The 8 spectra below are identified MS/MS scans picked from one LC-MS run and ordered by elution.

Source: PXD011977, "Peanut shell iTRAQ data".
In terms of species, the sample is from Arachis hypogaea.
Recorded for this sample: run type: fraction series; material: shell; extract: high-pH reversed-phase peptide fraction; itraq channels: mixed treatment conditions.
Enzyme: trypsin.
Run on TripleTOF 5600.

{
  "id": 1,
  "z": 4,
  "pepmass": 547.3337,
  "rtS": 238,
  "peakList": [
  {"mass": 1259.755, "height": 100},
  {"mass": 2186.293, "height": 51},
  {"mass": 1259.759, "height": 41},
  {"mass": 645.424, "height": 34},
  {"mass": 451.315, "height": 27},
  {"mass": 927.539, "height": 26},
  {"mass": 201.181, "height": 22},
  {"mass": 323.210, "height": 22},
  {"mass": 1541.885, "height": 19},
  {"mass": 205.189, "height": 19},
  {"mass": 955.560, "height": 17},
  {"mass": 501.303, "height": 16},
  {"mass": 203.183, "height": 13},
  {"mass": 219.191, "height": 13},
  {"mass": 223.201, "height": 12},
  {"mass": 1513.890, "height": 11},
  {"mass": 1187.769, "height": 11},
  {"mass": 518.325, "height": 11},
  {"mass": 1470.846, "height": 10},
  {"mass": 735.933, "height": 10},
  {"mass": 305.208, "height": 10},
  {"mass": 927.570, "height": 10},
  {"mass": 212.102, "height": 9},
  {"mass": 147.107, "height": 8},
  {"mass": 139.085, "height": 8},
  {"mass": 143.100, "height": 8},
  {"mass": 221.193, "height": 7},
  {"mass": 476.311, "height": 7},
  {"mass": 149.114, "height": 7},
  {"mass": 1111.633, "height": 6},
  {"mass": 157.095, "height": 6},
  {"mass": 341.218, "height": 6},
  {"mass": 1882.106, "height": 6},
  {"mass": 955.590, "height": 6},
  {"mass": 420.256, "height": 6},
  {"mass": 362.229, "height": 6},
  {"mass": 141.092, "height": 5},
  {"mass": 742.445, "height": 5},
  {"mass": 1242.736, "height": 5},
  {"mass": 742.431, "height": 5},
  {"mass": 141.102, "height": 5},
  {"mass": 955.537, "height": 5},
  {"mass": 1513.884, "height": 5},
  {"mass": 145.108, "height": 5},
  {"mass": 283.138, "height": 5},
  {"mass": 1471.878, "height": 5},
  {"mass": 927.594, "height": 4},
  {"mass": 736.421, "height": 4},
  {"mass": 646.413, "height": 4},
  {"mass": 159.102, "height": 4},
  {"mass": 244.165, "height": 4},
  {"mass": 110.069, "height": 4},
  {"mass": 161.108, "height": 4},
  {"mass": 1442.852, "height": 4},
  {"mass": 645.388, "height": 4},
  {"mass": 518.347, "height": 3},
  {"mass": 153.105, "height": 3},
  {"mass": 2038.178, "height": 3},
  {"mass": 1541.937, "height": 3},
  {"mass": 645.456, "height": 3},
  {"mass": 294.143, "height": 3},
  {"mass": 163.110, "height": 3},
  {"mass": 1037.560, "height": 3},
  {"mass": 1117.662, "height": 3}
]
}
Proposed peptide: [+304.2054]-GRPPK[+304.2054]DPNAPPK[+304.2054] - fairly confident
Formula: C77[13C]21H164N27[15N]3O25; Calculated mass: 2185.3099 Da; Backbone bonds with an ion: 6 of 11
Marked peaks:
| m/z | ion |
|---|---|
| 2186.29 | precursor |
| 1259.76 | b6 |
| 645.42 | y3 |
| 451.32 | y1 |
| 323.21 | y3^2 |
| 1541.89 | b9 |
| 501.30 | b2-NH3 |
| 1513.89 | a9 |
| 518.33 | b2 |
| 1470.85 | b8 |
| 735.93 | b8^2 |
| 305.21 | cleaved tag |
| 927.57 | y6 |
| 362.23 | b1 |
| 1242.74 | b6-NH3 |
| 742.43 | internal-PPK[+304.2054]D |
| 283.14 | internal-PNA |
| 1442.85 | a8 |

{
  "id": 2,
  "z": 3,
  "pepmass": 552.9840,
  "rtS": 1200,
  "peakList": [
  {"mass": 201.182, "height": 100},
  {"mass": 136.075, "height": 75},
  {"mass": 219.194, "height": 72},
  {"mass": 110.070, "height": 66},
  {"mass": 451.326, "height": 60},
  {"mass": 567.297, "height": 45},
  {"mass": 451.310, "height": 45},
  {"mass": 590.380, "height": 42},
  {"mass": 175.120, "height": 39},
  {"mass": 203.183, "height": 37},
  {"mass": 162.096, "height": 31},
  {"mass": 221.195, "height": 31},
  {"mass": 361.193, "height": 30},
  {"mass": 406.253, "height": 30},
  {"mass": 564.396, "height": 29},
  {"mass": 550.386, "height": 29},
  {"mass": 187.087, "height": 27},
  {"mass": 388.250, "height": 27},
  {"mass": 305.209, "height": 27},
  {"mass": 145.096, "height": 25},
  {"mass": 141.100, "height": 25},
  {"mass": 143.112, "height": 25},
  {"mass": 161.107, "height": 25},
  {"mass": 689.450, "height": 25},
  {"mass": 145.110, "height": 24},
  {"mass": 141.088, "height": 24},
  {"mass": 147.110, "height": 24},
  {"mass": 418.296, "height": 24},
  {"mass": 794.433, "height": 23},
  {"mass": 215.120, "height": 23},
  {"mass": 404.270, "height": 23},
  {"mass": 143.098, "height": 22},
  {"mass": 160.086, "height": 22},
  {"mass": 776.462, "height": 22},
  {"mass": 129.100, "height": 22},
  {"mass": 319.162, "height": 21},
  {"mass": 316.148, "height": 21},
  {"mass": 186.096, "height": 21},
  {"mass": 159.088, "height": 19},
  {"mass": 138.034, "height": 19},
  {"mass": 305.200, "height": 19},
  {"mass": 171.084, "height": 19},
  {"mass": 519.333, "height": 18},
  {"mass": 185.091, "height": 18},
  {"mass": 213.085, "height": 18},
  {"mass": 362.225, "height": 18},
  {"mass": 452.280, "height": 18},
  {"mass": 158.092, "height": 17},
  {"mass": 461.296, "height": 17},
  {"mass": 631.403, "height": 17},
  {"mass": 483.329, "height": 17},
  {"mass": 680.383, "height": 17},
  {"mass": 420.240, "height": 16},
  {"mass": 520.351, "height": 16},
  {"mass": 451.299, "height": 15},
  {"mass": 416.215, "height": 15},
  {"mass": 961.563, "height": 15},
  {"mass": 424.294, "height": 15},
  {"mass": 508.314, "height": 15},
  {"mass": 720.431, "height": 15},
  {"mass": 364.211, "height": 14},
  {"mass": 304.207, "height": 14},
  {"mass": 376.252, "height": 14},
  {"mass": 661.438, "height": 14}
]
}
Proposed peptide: [+304.2054]-FDINSPEVK[+304.2054] - fairly confident
Formula: C61[13C]14H121N17[15N]2O22; Calculated mass: 1655.9344 Da; Backbone bonds with an ion: 6 of 8; From protein: Protein TIC 40, chloroplastic (Ahy_A01g004188, A0A445EVK2); Residues: 256-264; Organism: Arachis hypogaea
Marked peaks:
| m/z | ion |
|---|---|
| 451.33 | y1 |
| 567.30 | b2 |
| 550.39 | y2 |
| 794.43 | b4 |
| 452.28 | b1 |
| 680.38 | b3 |
| 424.29 | a1 |

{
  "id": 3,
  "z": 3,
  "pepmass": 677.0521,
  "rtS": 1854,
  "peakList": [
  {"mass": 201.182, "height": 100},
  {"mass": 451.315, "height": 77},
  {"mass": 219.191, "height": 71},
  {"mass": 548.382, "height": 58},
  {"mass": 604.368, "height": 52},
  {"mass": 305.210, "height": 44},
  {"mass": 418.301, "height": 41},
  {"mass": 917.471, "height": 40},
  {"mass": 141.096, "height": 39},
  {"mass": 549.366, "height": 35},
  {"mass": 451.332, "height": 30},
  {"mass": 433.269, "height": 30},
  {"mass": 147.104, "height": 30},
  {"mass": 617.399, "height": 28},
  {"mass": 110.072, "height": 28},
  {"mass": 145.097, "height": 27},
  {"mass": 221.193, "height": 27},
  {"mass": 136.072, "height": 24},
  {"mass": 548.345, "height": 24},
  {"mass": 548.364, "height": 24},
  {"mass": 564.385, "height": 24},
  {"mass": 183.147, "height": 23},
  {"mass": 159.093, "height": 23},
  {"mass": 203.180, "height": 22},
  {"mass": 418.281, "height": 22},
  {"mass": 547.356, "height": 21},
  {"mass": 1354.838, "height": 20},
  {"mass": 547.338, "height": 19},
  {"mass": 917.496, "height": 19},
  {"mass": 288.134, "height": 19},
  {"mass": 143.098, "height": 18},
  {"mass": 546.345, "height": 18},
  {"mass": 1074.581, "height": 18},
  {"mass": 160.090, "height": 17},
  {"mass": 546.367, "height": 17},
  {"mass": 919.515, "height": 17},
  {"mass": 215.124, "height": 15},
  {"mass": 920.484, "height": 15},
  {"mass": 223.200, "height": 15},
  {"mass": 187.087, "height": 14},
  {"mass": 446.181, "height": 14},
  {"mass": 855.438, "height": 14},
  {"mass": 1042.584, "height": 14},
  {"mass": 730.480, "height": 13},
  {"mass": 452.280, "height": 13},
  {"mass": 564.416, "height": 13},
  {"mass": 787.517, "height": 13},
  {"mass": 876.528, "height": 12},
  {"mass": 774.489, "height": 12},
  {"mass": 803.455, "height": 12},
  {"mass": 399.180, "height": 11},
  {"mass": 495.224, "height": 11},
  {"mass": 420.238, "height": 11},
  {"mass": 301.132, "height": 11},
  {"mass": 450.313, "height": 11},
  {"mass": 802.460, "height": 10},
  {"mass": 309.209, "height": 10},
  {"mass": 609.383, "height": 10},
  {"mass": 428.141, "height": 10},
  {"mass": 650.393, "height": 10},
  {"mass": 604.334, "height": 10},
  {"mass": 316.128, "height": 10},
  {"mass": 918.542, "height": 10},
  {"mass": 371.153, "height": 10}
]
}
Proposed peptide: [+304.2054]-QIAIGTGEFEDIK[+304.2054] - fairly confident
Formula: C77[13C]14H149N21[15N]2O28; Calculated mass: 2028.1353 Da; Backbone bonds with an ion: 5 of 12
Marked peaks:
| m/z | ion |
|---|---|
| 451.32 | y1 |
| 305.21 | cleaved tag |
| 433.27 | b1 |
| 617.40 | b3 |
| 546.35 | b2 |
| 730.48 | b4 |

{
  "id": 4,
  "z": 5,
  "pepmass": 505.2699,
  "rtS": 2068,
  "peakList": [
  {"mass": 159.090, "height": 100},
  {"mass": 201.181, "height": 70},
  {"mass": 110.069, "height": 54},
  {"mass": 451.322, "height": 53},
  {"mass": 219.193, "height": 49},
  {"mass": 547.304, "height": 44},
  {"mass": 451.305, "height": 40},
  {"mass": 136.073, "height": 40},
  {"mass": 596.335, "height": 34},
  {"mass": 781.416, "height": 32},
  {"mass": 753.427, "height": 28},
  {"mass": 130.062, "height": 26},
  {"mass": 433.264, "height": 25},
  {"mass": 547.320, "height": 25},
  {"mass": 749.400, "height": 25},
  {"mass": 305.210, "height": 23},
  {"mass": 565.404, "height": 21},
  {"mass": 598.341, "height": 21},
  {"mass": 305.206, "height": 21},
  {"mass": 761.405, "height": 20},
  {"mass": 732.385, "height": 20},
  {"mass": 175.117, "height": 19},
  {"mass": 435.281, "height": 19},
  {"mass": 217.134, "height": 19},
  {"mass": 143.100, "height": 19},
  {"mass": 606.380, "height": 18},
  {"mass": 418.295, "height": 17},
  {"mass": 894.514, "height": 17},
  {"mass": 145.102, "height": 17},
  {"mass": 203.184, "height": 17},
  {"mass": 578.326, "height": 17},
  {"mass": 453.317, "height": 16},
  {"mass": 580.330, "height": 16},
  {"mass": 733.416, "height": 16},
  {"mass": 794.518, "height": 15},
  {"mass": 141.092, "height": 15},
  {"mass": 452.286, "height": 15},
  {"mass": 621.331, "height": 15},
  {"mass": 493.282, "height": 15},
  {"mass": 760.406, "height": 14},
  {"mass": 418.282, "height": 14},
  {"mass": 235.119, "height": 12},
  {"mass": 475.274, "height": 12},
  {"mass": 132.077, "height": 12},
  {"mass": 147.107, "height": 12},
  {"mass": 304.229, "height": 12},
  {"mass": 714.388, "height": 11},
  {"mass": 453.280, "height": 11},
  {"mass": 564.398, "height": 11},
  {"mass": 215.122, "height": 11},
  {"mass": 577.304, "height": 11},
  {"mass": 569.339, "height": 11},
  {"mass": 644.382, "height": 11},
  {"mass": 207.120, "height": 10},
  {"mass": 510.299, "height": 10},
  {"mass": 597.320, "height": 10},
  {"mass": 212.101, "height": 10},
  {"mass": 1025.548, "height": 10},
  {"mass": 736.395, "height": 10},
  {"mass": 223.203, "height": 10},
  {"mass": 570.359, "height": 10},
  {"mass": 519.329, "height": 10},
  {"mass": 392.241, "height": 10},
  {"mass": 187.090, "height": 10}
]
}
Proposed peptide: [+304.2054]-QNPHLMQLIQEHQADFLR - confident
Formula: C104[13C]7H176N33[15N]O31S; Calculated mass: 2521.3167 Da; Backbone bonds with an ion: 9 of 17; From protein: DNA repair protein RAD23 (Ahy_A04g017094, A0A445D9W3); Residues: 471-488; Organism: Arachis hypogaea
Marked peaks:
| m/z | ion |
|---|---|
| 110.07 | Imm-H |
| 781.42 | b4 |
| 753.43 | a4 |
| 433.26 | b1 |
| 547.32 | b2 |
| 749.40 | y6 |
| 305.21 | cleaved tag |
| 175.12 | y1 |
| 894.51 | b5 |
| 621.33 | y5 |
| 577.30 | b7^2 |
| 1025.55 | b6 |
| 519.33 | a2 |

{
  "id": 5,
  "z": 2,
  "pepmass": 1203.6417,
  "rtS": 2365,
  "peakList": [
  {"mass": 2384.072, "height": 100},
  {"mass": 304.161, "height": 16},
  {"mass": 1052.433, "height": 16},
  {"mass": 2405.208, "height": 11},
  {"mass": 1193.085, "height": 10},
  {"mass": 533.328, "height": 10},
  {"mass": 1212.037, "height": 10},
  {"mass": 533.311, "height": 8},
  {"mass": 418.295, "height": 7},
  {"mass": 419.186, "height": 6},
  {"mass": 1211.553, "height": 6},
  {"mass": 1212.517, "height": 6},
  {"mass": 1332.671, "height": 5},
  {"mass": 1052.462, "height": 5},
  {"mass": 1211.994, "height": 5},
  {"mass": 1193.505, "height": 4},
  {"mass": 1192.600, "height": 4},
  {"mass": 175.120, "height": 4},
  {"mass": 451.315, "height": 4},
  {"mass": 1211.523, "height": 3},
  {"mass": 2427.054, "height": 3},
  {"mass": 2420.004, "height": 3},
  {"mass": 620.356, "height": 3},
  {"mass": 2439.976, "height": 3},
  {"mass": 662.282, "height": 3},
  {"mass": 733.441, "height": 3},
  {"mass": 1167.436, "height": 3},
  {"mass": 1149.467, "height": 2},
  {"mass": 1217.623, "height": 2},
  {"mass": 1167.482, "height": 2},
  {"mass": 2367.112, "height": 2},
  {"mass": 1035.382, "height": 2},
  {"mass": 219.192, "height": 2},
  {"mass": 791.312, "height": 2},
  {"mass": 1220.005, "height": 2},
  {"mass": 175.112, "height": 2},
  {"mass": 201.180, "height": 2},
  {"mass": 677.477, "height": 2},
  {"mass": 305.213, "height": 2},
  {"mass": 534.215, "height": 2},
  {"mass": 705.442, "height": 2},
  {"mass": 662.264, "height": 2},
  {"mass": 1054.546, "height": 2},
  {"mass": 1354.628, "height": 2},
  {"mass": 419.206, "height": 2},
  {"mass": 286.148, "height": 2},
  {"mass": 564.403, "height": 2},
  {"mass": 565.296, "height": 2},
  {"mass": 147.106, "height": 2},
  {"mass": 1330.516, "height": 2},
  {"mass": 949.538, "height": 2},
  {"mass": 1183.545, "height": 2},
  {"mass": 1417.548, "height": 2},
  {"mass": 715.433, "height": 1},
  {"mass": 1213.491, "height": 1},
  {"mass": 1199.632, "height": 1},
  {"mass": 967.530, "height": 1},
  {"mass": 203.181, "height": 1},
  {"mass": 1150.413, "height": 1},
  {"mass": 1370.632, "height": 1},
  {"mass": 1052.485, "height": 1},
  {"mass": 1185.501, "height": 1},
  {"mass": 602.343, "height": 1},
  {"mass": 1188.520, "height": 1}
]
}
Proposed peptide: [+304.2054]-MEEQGFESTTVADILK[+304.2054] - fairly confident
Formula: C91[13C]14H172N24[15N]2O35S; Calculated mass: 2405.2610 Da; Backbone bonds with an ion: 4 of 15; From protein: CBS domain-containing protein (Ahy_B07g087366, A0A444YBV0); Residues: 46-61; Organism: Arachis hypogaea
Marked peaks:
| m/z | ion |
|---|---|
| 451.32 | y1 |
| 677.48 | y3 |
| 305.21 | cleaved tag |
| 564.40 | y2 |
| 565.30 | b2 |

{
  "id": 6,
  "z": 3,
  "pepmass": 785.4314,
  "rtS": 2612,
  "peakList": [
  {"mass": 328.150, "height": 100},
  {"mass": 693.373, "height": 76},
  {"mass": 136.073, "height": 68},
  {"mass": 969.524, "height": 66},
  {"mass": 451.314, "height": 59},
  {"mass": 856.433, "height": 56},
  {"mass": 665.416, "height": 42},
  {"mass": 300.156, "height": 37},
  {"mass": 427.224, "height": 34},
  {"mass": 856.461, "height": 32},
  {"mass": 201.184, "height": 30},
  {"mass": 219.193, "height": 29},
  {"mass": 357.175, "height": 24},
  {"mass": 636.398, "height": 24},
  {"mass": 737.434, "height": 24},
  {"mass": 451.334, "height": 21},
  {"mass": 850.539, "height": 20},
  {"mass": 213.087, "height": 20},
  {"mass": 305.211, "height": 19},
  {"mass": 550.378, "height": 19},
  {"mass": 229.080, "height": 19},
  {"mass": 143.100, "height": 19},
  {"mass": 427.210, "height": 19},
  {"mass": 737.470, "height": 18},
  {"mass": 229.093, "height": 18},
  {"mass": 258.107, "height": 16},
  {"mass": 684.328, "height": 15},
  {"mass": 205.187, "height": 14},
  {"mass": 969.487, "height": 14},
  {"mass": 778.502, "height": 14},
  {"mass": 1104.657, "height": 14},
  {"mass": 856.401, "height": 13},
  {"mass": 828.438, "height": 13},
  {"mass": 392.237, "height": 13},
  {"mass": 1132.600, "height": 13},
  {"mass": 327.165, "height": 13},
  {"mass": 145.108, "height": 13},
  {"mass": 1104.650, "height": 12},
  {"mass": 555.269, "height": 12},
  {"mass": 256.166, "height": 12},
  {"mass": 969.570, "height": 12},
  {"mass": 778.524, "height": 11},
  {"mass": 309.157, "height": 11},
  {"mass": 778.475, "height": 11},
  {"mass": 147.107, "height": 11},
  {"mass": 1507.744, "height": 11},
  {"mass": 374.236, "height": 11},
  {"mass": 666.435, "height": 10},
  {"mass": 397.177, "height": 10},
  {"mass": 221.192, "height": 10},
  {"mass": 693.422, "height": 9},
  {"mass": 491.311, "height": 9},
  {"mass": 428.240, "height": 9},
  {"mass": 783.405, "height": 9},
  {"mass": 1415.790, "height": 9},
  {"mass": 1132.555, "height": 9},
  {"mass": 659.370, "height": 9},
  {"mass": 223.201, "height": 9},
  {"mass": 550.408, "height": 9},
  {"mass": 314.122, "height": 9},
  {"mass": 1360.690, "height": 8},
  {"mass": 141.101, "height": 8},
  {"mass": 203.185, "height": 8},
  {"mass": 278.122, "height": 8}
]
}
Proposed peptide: [+42.0106]-ADVVQEVGVVPDPTQIDVK[+304.2054] - confident
Formula: C97[13C]7H172N25[15N]O35; Calculated mass: 2353.2684 Da; Backbone bonds with an ion: 11 of 18; From protein: Small ribosomal subunit protein uS7 domain-containing protein (Ahy_A02g005859, A0A445E7W3); Residues: 2-20; Organism: Arachis hypogaea
Marked peaks:
| m/z | ion |
|---|---|
| 328.15 | b3 |
| 451.31 | y1 |
| 665.42 | y3 |
| 300.16 | a3 |
| 427.22 | b4 |
| 357.18 | internal-VQE |
| 305.21 | cleaved tag |
| 550.38 | y2 |
| 229.08 | b2 |
| 684.33 | b6 |
| 778.50 | y4 |
| 1104.66 | y7 |
| 327.17 | internal-PTQ |
| 555.27 | b5 |
| 256.17 | internal-VGV |
| 309.16 | internal-PTQ-H2O |
| 1415.79 | y10 |

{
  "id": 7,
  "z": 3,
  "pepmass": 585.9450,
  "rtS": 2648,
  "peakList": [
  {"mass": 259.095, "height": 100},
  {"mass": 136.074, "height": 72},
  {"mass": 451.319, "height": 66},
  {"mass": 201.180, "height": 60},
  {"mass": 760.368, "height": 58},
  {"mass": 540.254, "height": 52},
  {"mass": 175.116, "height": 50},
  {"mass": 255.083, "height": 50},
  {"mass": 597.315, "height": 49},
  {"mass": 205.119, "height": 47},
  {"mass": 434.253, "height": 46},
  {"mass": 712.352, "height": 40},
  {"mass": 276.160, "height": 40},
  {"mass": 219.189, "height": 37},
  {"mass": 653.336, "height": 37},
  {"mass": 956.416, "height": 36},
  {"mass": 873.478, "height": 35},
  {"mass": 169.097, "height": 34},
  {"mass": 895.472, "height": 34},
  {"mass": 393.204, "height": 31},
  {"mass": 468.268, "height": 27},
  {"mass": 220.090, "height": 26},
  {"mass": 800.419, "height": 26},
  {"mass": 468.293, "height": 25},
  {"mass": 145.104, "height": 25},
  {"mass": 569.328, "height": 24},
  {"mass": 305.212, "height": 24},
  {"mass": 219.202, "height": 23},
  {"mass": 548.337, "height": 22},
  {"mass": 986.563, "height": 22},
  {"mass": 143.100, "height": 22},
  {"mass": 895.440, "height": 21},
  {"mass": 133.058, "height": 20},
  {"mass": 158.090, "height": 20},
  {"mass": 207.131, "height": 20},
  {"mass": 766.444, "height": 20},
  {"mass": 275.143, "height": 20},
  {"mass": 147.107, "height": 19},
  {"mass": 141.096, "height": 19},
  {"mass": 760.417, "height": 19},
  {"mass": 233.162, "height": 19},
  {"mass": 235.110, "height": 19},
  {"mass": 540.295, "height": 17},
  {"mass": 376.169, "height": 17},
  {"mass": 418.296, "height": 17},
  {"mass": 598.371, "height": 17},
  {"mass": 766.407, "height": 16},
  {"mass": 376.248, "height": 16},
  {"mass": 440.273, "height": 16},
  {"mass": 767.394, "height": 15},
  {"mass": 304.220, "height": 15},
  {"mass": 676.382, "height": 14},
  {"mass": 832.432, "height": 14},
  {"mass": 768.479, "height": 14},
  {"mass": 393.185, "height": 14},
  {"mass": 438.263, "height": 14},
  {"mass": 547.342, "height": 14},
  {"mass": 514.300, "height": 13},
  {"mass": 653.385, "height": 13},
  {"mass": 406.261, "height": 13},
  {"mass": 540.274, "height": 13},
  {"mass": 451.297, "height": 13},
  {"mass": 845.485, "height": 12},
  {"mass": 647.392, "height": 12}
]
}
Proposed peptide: [+304.2054]-YEDEDFLFSMR - confident
Formula: C72[13C]7H114N17[15N]O25S; Calculated mass: 1754.8128 Da; Backbone bonds with an ion: 8 of 10
Marked peaks:
| m/z | ion |
|---|---|
| 136.07 | Imm-Y |
| 540.25 | y4 |
| 175.12 | y1 |
| 597.32 | b2 |
| 712.35 | b3 |
| 653.34 | y5 |
| 956.42 | b5 |
| 468.27 | b1 |
| 800.42 | y6 |
| 569.33 | a2 |
| 305.21 | cleaved tag |
| 158.09 | y1-NH3 |
| 376.17 | y3-NH3 |
| 440.27 | a1 |
| 393.19 | y3 |

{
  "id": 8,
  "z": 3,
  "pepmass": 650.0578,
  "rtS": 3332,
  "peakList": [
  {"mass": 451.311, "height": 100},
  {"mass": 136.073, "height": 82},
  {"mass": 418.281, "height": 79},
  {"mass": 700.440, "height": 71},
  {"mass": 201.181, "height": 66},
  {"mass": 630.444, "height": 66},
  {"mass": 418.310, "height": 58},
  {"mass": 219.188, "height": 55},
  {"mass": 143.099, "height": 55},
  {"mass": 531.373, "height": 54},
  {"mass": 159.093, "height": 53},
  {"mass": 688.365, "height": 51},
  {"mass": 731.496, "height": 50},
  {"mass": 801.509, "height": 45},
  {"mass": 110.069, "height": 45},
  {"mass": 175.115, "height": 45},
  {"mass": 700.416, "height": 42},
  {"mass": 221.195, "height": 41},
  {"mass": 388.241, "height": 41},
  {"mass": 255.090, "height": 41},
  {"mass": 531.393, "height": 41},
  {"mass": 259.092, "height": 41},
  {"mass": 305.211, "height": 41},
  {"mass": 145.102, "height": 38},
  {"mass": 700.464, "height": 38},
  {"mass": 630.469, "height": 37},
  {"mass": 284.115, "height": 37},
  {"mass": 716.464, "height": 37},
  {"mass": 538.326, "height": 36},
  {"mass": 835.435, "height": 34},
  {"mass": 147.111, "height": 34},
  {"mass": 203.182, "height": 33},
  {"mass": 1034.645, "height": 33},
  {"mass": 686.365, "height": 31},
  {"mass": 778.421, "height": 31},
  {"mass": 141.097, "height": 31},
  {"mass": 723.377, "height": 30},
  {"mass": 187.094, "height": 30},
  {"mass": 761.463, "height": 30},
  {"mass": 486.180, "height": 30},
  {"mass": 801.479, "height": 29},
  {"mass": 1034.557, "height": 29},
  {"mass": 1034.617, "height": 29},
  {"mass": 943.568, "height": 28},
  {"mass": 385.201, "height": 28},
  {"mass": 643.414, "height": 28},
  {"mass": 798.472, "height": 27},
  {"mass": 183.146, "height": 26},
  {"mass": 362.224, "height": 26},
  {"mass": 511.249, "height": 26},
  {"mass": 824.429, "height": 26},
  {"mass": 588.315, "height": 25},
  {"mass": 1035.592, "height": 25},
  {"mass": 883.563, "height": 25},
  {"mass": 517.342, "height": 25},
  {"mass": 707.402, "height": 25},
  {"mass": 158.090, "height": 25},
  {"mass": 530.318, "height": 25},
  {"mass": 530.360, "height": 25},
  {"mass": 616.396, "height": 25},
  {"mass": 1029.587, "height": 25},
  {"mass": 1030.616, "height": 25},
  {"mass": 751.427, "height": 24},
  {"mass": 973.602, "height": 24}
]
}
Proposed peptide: [+304.2054]-LLVTTSDLTGIIIER - confident
Formula: C80[13C]7H154N21[15N]O27; Calculated mass: 1947.1559 Da; Backbone bonds with an ion: 8 of 14
Marked peaks:
| m/z | ion |
|---|---|
| 700.44 | y6 |
| 630.44 | b3 |
| 531.37 | b2 |
| 731.50 | b4 |
| 305.21 | cleaved tag |
| 801.48 | y7 |
| 1034.62 | b7 |
| 643.41 | y5 |
| 158.09 | y1-NH3 |
| 1029.59 | y9 |